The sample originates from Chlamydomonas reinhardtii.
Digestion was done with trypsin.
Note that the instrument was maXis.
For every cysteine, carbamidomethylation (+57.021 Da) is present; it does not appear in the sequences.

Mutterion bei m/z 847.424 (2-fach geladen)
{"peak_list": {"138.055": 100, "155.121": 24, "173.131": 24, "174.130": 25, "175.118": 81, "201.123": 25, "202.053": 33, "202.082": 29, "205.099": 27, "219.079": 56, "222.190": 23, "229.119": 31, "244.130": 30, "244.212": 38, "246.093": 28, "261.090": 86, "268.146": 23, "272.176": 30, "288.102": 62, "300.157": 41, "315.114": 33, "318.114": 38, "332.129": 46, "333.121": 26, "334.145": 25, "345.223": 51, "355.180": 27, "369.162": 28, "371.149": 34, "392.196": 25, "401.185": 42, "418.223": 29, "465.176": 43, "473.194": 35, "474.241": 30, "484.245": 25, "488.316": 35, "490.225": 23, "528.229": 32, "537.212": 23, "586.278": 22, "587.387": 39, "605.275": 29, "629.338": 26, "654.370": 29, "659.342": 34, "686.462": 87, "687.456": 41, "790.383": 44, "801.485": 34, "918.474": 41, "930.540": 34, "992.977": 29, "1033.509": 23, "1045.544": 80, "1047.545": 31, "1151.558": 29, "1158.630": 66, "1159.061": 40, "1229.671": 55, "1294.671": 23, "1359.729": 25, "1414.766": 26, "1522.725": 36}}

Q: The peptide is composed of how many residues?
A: Its length is 15 residues.

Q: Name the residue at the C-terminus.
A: Arginine (R)

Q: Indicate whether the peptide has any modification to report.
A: No modification to report.

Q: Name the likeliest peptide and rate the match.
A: FGMEALDEDVVSLLR
Estimated confidence: high
Other contenders: none close

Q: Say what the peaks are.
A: y(1) = 175.118, b(2) = 205.099, internal ALD = 300.157, internal GME = 318.114, internal MEA = 332.129, b(4) = 465.176, y(4) = 488.316, y(5) = 587.387, y(6) = 686.462, y(7) = 801.485, y(8) = 930.540, y(9) = 1045.544, y(10) = 1158.630, y(11) = 1229.671

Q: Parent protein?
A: DNA topoisomerase 2 (CHLRE_01g009250v5, A0A2K3E5A0), residues 240 to 254.

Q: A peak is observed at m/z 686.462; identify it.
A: The peak at m/z 686.462 comes from y(6), that is, the last 6 residues (VVSLLR), charge 1+.

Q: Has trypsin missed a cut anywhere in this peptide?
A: Missed cleavages: none.

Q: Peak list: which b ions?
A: b2 and b4.